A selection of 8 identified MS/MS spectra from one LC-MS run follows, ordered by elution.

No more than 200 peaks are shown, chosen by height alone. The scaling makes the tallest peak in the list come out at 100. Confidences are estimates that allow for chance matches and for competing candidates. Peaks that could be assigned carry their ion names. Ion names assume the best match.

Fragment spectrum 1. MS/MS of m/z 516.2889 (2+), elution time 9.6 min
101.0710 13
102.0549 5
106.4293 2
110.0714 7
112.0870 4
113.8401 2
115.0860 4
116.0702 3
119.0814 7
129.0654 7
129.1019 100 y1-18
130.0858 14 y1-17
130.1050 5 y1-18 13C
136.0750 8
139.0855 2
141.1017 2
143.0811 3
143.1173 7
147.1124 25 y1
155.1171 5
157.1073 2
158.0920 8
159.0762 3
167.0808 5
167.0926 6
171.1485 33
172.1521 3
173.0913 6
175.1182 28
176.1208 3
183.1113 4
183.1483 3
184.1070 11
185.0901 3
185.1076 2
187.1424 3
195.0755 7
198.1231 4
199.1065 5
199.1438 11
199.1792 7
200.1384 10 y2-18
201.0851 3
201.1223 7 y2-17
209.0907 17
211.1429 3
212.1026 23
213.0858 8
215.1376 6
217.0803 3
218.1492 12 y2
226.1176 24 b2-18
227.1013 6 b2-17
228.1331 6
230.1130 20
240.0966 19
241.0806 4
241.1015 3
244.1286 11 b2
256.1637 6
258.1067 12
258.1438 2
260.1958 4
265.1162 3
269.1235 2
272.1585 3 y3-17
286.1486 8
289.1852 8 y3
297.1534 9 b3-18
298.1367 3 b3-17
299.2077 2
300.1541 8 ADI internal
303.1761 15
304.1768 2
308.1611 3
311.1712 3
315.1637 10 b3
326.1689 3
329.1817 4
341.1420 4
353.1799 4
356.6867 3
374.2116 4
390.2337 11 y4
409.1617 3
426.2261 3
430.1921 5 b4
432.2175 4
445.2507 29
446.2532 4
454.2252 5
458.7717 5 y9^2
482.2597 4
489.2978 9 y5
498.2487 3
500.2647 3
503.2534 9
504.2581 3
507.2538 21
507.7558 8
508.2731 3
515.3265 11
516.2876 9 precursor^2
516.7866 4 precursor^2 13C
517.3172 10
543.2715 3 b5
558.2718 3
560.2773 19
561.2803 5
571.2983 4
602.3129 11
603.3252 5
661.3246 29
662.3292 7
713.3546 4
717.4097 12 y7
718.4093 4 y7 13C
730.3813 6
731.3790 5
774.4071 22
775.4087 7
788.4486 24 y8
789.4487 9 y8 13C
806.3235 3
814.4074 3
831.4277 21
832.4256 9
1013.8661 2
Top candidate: DKADIVTAAK
Conf.: 0.99

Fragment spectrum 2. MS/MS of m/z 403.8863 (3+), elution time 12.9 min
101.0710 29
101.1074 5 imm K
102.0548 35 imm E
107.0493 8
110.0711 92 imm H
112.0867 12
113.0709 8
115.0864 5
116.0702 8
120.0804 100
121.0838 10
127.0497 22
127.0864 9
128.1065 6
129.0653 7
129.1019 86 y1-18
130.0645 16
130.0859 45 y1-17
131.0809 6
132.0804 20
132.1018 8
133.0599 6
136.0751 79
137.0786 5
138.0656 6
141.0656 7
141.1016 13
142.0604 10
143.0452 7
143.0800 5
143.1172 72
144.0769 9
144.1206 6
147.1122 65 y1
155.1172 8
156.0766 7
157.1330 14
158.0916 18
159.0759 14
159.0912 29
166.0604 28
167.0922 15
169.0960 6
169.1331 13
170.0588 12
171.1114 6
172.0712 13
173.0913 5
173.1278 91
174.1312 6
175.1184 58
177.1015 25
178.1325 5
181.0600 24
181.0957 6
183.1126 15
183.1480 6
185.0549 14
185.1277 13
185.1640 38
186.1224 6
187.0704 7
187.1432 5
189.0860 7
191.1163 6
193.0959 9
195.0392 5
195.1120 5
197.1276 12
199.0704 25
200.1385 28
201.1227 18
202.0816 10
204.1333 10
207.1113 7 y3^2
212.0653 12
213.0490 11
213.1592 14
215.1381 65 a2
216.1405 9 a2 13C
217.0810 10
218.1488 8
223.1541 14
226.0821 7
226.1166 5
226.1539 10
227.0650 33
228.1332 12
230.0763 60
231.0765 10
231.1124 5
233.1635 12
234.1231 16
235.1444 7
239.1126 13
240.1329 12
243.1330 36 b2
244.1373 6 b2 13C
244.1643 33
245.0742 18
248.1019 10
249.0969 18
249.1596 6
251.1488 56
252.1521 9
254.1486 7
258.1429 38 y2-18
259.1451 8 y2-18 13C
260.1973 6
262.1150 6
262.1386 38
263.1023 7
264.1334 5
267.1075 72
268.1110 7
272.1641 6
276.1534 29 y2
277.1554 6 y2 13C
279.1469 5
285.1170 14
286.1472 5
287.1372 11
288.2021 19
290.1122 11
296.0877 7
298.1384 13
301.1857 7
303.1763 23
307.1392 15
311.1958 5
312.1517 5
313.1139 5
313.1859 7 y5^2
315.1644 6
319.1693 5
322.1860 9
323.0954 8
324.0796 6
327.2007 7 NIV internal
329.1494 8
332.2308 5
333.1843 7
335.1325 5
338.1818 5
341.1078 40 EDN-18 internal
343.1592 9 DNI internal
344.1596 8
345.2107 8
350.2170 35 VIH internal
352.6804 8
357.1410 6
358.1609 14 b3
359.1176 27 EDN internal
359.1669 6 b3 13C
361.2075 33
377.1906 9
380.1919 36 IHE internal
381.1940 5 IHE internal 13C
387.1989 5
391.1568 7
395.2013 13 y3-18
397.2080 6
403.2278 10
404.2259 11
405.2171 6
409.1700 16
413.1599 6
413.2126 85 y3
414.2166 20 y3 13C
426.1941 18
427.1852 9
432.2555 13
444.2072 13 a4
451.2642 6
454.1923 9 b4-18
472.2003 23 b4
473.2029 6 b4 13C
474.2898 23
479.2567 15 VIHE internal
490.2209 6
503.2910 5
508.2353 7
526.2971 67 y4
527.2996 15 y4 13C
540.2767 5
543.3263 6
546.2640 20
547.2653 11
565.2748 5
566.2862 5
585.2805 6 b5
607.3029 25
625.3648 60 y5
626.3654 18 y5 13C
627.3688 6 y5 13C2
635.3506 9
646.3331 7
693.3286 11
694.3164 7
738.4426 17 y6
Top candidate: IEDNIVIHEK
Conf.: 0.99

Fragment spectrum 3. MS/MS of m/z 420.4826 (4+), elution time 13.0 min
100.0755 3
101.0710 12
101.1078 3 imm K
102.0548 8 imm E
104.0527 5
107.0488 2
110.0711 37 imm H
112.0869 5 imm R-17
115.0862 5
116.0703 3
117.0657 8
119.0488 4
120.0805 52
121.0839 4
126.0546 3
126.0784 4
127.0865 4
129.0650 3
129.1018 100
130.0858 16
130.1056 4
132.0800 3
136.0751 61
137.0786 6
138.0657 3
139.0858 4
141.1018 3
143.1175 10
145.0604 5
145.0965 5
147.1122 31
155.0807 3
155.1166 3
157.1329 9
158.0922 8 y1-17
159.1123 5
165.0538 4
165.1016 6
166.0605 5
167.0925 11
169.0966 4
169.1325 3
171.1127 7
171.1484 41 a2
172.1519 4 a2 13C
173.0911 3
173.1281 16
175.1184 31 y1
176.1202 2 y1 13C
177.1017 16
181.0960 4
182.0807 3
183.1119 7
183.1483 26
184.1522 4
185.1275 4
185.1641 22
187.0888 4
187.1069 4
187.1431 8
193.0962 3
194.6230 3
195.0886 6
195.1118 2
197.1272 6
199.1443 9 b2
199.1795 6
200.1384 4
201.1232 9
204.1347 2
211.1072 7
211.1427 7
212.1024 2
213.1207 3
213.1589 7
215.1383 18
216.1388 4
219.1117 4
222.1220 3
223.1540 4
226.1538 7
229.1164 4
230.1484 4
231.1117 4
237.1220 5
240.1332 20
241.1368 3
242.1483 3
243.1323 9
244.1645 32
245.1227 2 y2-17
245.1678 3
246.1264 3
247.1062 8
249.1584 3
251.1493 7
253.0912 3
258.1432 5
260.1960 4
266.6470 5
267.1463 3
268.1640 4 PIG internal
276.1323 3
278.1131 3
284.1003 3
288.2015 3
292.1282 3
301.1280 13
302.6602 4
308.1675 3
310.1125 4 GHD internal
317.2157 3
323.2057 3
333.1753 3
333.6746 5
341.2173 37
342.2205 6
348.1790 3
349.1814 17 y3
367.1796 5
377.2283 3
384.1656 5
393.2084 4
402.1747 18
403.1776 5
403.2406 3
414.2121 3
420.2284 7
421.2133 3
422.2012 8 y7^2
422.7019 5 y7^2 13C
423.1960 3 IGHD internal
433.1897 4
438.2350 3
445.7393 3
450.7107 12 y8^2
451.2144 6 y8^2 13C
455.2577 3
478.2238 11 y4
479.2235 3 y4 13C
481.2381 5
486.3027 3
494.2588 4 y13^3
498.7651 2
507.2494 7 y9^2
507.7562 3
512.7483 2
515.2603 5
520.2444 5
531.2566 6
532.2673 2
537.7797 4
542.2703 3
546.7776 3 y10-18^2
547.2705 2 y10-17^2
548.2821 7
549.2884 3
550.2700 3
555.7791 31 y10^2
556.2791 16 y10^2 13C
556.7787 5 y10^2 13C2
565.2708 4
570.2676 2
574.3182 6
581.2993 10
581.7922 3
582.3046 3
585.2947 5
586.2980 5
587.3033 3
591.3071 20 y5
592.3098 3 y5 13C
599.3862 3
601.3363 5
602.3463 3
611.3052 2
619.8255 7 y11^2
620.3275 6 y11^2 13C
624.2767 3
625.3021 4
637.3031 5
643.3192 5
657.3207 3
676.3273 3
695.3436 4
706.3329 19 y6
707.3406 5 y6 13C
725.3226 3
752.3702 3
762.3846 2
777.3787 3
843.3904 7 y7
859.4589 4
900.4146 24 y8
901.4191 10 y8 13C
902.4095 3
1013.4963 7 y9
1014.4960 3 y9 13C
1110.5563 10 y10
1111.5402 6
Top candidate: VVLEKPIGHDLESSR
Conf.: 0.99

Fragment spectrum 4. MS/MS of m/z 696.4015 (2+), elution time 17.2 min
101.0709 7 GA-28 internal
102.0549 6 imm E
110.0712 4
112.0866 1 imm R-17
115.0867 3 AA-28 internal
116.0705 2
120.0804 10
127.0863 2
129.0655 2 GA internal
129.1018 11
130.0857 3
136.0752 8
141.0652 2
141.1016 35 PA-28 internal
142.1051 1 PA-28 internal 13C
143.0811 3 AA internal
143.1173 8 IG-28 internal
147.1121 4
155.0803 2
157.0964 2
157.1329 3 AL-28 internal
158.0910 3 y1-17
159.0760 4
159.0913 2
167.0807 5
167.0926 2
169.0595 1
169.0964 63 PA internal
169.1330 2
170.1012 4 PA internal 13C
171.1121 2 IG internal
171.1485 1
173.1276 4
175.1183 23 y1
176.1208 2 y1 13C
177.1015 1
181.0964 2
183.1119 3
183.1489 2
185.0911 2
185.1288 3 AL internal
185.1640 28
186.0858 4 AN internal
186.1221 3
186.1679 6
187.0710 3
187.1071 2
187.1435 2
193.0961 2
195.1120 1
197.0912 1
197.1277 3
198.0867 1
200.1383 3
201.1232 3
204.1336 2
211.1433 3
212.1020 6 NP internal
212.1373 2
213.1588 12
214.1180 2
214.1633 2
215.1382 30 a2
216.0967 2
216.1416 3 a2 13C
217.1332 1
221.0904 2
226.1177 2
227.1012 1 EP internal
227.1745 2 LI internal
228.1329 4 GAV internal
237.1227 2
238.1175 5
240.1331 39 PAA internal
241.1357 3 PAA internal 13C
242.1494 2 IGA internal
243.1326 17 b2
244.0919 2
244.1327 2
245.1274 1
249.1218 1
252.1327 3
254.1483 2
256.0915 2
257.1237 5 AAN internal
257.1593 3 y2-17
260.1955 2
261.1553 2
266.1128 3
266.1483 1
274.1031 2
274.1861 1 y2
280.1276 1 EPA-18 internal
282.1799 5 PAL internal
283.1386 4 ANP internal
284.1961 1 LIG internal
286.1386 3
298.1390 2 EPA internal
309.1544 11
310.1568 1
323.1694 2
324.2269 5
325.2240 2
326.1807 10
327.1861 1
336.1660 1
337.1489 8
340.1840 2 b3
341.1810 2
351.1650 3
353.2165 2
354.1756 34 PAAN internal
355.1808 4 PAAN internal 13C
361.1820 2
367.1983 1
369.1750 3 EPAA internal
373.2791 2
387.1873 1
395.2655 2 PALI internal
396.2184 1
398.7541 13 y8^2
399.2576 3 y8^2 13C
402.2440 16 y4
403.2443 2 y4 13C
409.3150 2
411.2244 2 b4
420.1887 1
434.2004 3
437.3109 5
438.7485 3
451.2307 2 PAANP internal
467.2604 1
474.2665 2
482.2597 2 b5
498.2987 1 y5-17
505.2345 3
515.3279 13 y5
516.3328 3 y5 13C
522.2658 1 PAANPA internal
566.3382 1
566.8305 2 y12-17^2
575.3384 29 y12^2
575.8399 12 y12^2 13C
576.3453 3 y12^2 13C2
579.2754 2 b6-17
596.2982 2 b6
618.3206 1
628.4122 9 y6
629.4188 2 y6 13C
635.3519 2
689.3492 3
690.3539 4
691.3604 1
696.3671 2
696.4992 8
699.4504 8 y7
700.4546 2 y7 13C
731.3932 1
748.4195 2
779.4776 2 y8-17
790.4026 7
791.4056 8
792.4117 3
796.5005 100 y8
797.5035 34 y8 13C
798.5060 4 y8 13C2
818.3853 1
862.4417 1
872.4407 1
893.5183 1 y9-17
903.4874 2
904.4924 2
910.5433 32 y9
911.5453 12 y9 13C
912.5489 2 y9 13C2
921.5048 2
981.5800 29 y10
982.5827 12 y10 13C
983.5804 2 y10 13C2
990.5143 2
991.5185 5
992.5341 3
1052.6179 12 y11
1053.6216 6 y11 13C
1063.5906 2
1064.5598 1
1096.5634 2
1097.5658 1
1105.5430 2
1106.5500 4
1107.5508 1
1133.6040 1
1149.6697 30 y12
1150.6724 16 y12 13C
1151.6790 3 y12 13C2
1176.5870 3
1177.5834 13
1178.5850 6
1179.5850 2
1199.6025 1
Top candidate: LEPAANPALIGAVR
Conf.: 0.99

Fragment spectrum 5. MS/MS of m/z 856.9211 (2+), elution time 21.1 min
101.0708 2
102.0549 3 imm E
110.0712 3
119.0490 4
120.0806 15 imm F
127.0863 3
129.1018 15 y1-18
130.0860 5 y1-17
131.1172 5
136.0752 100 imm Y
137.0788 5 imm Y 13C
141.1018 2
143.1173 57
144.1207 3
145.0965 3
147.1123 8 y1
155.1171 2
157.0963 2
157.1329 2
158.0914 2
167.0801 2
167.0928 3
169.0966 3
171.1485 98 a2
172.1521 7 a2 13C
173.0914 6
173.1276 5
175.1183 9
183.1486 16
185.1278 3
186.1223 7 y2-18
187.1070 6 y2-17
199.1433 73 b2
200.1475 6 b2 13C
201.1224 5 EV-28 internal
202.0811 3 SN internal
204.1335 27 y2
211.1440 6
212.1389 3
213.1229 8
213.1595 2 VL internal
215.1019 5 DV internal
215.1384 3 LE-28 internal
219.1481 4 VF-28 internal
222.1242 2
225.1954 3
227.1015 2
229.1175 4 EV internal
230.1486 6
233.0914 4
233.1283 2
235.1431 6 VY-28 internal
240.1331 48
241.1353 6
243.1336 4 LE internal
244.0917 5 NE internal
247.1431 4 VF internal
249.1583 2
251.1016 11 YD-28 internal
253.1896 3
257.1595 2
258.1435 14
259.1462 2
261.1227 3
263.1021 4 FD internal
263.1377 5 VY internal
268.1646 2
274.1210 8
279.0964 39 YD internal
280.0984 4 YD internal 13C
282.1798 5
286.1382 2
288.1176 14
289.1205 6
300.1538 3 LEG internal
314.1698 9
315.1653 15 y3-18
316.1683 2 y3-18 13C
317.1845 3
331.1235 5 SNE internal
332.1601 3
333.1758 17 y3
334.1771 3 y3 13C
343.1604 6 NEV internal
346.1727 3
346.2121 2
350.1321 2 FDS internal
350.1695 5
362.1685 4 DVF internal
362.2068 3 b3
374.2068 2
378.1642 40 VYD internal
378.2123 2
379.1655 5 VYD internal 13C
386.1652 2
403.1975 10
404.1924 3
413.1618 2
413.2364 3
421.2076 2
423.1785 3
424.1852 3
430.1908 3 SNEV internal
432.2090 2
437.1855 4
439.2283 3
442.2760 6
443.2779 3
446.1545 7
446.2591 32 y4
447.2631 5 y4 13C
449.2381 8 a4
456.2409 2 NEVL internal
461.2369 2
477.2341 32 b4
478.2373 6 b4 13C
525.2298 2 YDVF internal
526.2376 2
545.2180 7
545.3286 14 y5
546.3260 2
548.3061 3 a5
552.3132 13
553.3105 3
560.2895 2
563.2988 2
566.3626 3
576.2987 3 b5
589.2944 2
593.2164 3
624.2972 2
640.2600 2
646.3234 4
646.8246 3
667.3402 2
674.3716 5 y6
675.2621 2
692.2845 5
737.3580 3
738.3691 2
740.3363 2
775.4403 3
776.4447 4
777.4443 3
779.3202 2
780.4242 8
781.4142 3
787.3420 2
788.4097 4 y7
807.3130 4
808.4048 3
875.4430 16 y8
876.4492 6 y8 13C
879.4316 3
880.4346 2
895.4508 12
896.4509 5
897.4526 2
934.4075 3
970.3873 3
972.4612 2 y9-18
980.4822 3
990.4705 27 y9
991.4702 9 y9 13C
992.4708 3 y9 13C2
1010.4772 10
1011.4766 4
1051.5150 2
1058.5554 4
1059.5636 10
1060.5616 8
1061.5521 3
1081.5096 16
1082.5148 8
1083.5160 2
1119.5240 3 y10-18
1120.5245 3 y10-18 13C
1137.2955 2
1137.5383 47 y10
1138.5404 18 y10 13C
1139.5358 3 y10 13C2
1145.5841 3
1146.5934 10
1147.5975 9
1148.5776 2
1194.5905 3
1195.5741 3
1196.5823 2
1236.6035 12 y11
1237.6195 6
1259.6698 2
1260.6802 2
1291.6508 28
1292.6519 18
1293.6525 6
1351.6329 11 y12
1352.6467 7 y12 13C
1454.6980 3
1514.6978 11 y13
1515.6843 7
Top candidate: VVYDVFDSNEVLEGK
Conf.: 0.99

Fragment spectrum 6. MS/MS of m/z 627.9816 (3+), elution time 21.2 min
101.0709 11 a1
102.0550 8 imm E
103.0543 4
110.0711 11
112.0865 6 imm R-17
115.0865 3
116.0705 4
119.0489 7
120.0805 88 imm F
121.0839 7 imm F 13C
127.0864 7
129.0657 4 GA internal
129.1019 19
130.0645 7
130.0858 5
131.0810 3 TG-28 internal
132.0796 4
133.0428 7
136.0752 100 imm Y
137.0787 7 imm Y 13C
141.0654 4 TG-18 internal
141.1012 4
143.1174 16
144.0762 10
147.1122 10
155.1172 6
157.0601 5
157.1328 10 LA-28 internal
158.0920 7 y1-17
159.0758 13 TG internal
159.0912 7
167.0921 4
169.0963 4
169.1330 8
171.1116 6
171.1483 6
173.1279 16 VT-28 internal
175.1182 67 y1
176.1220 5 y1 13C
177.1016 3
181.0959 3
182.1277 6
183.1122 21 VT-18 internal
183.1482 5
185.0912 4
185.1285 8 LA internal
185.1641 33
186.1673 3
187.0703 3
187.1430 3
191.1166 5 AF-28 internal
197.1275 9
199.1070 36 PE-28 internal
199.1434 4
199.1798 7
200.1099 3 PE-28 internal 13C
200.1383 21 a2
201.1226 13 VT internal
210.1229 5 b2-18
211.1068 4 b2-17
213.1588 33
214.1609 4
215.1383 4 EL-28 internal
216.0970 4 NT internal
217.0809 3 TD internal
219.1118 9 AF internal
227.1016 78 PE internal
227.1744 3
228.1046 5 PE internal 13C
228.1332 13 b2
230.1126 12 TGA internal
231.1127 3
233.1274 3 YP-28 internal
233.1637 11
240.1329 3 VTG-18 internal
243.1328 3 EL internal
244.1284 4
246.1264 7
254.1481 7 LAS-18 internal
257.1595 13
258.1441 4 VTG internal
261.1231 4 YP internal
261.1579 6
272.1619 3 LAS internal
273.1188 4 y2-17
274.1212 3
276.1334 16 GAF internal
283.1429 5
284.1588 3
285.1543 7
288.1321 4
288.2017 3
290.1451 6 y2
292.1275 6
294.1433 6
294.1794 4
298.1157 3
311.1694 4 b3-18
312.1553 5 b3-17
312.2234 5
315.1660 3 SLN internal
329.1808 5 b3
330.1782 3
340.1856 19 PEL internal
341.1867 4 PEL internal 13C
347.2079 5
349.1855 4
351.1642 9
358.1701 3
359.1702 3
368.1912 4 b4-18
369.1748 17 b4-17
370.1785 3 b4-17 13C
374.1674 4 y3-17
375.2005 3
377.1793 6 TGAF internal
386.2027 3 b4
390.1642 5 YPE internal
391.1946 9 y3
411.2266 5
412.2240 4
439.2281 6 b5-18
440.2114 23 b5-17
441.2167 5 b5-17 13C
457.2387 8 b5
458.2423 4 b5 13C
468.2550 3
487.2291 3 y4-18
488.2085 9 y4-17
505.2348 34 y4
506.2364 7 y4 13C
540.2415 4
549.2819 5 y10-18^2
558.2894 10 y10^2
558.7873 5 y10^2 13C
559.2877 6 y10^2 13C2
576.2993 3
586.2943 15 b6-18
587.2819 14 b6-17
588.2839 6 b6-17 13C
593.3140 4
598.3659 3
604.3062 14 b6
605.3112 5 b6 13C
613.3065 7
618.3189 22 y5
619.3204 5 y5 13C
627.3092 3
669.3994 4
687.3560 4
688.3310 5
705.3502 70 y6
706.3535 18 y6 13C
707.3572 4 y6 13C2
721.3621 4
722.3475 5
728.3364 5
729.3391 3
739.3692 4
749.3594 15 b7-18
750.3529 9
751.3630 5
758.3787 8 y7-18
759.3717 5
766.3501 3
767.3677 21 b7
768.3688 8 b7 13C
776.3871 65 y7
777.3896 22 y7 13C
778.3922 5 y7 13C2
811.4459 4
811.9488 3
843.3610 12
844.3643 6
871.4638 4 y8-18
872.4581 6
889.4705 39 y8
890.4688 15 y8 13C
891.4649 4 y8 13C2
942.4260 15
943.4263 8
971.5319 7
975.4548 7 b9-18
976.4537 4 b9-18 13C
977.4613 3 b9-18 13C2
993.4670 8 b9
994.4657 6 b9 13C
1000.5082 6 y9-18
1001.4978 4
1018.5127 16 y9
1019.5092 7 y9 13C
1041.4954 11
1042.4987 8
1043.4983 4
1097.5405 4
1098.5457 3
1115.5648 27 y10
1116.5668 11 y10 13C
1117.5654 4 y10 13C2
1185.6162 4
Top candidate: QVTGAFYPELASLNTDR
Conf.: 0.99

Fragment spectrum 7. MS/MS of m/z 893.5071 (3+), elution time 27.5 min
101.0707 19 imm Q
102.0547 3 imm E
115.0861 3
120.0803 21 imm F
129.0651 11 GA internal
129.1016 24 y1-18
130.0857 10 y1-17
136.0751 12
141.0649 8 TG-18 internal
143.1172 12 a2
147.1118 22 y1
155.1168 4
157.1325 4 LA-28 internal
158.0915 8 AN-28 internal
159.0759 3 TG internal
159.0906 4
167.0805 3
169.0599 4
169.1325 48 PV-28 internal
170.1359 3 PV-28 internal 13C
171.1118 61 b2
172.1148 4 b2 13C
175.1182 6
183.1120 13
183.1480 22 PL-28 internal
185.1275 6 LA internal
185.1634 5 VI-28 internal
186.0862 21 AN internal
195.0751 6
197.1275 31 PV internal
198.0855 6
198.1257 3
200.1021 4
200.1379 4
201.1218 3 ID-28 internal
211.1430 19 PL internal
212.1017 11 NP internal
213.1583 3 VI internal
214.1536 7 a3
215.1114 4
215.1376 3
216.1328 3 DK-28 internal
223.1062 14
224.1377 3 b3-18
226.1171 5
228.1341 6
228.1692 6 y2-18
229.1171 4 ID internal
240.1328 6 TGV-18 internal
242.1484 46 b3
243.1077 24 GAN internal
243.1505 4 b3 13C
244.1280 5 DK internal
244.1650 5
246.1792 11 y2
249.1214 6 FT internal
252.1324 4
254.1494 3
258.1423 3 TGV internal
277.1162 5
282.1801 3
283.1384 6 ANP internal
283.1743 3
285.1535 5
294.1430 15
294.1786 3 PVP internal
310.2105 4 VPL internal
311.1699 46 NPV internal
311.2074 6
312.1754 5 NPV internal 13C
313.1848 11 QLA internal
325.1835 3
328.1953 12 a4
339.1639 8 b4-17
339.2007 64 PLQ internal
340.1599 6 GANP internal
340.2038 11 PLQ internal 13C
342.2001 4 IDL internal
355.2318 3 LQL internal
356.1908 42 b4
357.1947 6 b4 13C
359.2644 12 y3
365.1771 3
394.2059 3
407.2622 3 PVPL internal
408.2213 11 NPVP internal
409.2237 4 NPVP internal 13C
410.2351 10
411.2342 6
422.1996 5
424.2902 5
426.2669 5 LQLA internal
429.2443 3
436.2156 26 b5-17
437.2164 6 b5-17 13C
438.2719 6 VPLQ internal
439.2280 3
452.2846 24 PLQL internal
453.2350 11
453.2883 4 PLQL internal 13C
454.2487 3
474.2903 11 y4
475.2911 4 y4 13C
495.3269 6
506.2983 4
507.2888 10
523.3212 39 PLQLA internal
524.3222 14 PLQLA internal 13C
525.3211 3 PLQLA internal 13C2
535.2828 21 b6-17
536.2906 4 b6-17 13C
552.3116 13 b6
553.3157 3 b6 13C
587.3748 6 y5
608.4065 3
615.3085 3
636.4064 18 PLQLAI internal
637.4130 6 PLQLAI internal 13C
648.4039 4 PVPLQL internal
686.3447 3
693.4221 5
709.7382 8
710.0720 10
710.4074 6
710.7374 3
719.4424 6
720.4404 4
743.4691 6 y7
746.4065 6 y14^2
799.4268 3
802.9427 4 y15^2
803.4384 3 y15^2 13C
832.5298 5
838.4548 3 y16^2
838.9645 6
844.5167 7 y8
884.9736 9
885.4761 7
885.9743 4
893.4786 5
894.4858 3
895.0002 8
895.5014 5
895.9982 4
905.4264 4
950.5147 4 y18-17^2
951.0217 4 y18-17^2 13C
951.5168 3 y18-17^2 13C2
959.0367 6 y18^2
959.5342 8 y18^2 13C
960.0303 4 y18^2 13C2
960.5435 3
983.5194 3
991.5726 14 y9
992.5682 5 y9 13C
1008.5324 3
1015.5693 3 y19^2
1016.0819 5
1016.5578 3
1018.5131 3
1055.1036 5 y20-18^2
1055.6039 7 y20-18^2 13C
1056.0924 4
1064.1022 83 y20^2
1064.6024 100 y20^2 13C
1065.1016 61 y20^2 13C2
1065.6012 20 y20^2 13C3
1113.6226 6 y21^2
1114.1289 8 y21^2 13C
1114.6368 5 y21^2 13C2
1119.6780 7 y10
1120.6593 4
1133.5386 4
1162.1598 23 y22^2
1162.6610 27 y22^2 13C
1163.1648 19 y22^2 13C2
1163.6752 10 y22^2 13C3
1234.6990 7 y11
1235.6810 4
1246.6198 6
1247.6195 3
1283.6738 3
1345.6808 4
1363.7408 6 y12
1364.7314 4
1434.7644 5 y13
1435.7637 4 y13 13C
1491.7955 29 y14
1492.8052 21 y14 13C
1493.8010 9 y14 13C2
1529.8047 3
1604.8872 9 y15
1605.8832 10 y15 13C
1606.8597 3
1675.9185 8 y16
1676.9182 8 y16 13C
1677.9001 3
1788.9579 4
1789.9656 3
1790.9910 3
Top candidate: LGANPVPLQLAIGAEDKFTGVIDLVK
Conf.: 0.99

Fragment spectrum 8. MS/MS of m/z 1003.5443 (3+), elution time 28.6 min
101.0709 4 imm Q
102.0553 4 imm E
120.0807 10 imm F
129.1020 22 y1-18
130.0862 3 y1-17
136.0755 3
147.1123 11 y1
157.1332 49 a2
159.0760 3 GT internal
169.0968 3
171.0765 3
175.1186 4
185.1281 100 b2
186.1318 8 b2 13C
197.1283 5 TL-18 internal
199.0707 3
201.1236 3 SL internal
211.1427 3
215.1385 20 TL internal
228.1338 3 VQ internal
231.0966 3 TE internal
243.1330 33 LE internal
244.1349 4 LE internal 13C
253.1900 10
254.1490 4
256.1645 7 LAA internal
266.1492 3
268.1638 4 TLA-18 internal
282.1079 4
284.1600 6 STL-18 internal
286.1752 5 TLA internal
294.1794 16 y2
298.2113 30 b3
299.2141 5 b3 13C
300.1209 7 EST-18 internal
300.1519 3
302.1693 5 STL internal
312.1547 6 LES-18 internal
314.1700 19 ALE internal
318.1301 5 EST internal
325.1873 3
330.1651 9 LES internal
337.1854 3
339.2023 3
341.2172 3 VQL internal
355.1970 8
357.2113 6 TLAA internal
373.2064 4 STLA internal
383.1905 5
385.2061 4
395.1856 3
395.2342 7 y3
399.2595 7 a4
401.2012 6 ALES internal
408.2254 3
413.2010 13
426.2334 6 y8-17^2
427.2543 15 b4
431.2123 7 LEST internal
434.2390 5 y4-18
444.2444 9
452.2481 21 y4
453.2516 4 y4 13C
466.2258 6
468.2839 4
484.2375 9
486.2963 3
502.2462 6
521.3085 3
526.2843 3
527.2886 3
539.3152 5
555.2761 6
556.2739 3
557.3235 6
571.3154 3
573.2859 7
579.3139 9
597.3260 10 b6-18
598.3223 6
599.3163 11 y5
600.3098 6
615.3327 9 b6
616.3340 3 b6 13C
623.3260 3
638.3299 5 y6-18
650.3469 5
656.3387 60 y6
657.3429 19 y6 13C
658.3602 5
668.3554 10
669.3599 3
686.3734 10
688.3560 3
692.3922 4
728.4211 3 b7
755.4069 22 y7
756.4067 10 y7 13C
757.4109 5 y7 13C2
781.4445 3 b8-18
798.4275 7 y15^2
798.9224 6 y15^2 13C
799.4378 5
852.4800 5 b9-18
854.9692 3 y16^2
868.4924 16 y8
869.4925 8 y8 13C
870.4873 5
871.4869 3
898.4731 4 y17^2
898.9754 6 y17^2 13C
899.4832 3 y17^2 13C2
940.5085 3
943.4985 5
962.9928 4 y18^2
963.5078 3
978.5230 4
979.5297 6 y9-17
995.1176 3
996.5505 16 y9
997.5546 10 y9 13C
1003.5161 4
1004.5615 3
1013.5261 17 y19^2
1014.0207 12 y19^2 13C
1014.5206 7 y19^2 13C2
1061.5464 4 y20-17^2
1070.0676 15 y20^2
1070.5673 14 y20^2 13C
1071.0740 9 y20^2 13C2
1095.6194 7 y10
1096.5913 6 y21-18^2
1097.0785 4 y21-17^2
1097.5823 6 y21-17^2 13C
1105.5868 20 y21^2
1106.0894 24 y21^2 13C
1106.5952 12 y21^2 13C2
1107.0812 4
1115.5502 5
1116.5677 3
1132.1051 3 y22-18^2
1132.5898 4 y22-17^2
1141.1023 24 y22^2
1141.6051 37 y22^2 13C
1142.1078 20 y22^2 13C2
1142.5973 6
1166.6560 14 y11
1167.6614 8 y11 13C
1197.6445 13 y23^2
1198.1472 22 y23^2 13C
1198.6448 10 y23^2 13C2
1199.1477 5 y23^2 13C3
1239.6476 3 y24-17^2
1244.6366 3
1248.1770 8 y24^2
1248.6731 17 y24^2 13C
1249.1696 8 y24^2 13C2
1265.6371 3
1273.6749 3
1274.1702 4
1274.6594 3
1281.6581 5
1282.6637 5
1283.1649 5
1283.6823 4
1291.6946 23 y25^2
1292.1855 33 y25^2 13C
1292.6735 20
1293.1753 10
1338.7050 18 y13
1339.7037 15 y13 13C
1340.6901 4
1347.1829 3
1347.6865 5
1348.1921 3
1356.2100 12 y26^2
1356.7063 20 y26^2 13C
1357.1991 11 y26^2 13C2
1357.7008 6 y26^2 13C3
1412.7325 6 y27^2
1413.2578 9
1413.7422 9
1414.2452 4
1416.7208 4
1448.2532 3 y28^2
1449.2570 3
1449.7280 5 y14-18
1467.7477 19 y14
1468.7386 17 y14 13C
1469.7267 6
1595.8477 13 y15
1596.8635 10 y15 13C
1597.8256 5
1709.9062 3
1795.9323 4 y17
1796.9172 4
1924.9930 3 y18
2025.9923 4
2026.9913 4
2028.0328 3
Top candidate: LALESTLAAITESLKEGDAVQLVGFGTFK
Conf.: 0.99

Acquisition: Proteins were digested with trypsin. The measurements used Q Exactive HF as the mass spectrometer and HCD for fragmentation.